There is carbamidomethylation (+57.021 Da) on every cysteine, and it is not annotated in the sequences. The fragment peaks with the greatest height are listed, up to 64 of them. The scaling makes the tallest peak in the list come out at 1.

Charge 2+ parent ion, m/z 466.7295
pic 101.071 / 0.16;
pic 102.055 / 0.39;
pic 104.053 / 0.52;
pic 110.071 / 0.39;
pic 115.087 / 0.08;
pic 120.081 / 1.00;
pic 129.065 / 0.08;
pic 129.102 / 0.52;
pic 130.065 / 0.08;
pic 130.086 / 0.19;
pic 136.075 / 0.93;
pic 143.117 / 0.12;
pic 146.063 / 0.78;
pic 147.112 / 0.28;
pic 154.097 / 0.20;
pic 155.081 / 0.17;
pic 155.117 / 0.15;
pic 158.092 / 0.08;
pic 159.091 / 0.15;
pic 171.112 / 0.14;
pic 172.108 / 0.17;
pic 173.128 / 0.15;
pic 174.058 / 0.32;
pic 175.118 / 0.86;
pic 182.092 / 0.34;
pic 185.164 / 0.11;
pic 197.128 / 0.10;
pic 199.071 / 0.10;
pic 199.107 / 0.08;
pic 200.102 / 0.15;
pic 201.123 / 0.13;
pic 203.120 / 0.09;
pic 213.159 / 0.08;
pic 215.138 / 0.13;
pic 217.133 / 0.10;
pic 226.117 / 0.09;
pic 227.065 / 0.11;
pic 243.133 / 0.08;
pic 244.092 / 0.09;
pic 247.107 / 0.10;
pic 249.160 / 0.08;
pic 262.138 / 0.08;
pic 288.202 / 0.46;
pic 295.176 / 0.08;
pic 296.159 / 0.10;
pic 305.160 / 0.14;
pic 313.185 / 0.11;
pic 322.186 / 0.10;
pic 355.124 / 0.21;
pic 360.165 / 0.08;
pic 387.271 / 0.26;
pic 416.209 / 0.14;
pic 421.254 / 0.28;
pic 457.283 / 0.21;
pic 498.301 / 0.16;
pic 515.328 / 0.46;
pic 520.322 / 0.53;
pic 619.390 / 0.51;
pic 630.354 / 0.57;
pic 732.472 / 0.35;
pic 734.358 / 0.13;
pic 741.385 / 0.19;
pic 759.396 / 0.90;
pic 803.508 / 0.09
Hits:
- [+42.0106]-MEDQVLR, secure, 99%
Modifications: acetylation on the N-terminus | Monoisotopic mass: 931.4433 Da | Share of listed intensity explained: 38% | Measured neutral mass: 931.444 Da
Interpreted peaks: immonium Q = 101.071; immonium E = 102.055; immonium M = 104.053; a1 = 146.063; y1-NH3 = 158.092; b1 = 174.058; y1 = 175.118; y2 = 288.202; y3 = 387.271; y4-NH3 = 498.301; y4 = 515.328; y5 = 630.354; y6-H2O = 741.385; y6 = 759.396
Likely interfering peptide: QAIVVVFR (2+, m/z 466.29): b2 = 200.102; b3 = 313.185; y2 = 322.186; y3 = 421.254; y4 = 520.322; y5 = 619.390; y6 = 732.472; y7 = 803.508

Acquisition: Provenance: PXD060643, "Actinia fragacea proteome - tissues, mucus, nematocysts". Species of origin: Actinia fragacea. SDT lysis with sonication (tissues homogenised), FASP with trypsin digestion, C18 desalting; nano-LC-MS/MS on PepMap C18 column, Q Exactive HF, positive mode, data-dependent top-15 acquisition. Conditions of this sample: material: nematocysts; extract: SDT buffer protein extract, trypsin digest. The protease here was trypsin. Acquired on Q Exactive HF.